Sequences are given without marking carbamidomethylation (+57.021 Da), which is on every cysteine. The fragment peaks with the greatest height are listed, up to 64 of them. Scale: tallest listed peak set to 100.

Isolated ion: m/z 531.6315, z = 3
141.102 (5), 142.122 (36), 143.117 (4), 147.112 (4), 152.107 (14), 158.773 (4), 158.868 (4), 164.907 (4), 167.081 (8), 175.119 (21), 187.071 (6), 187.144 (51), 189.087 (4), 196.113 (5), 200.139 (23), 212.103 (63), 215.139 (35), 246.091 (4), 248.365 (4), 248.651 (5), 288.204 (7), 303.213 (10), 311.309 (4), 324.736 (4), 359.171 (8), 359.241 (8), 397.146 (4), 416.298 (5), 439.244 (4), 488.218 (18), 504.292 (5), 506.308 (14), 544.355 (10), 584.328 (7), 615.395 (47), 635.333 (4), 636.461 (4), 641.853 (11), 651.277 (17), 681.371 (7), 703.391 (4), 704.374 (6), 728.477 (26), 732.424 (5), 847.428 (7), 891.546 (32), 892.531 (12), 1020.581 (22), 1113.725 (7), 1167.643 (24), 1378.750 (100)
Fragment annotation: 147.11 = y1; 303.21 = y2; 416.30 = y3; 544.36 = y4; 615.40 = y5; 728.48 = y6; 891.55 = y7; 1020.58 = y8; 1167.64 = y9; 584.33 = y9++; 1378.75 = y11; 215.14 = b2; 200.14 = y3-NH3++; 681.37 = y11-NH3++; 187.14 = a2; 212.10 = internal PN; 359.17 = internal PNF; 651.28 = internal PNFEY
Top candidate: LTPNFEYIAQLRK (0.99)
Monoisotopic mass: 1591.8722 Da; Mass error: +0.3 ppm; Intensity explained: 66%; Backbone bonds with an ion: 10 of 12; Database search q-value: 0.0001; Protein: Saccharopine dehydrogenase (aass-1, U4PFH6); Protein's organism: Caenorhabditis elegans

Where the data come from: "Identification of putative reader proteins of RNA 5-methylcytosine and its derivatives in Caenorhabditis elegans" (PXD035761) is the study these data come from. The sample under study is from Caenorhabditis elegans. Protein digestion was performed with trypsin. The instrument in this experiment was Q Exactive. Where isotope peaks gave a fragment's charge, it was converted to its singly charged m/z.